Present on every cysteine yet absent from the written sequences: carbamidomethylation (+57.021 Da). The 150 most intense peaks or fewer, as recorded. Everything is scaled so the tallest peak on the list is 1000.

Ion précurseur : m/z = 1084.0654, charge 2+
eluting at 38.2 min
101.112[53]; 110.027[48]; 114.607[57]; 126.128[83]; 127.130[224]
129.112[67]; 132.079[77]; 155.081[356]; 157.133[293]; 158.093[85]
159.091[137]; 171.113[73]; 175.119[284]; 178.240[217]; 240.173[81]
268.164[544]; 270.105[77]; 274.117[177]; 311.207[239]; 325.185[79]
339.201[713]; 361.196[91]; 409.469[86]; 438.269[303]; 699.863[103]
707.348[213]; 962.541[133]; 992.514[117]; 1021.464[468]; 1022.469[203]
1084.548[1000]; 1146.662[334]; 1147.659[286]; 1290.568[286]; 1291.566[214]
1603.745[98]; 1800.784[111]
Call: AIPGLAVVRPGDANETSASWR 90%
Modifications: none
Elemental formula: C94H151N29O30
Precursor error: -0.9 ppm
Matched intensity: 68%
Cleavages seen: 6 of 20
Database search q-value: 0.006
Source protein: Transketolase (KCV87_29525, A0AA45R7L6)
Protein positions: 514-534
Organism: Actinosynnema pretiosum
Order taken from the database: A1-G4, L5-R9, P10-D12, A13-E15, T16-S19
Annotation:
| m/z | ion |
|---|---|
| 175.12 | y_1 |
| 361.20 | y_2 |
| 707.35 | y_6 |
| 1021.46 | y_9 |
| 1290.57 | y_12 |
| 339.20 | b_4 |
| 1146.66 | b_12 |
| 158.09 | y_1-NH3 |
| 157.13 | a_2 |
| 311.21 | a_4 |
| 155.08 | int. PG |
| 171.11 | int. GL |
| 268.16 | int. IPG |
| 270.11 | int. PGD |
| 274.12 | int. SW |
| 438.27 | int. PGLAV |
| 129.11 | imm(R) |
| 159.09 | imm(W) |
| 1022.47 | y_9 iso1 |
| 1147.66 | b_12 iso1 |
| 1291.57 | y_12 iso1 |

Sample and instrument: Sampled organism(s): Actinosynnema pretiosum. The sample: strain: ATCC 31280; material: mycelium cell lysate; genotype: wild type; extract: photoaffinity probe pull-down, streptavidin enrichment; tmt mix: dead-YNE control probe (126) and QG-YNE AP-3 probe (127). Enzymatic digestion was performed using trypsin. Instrument: Orbitrap Fusion Lumos, HCD.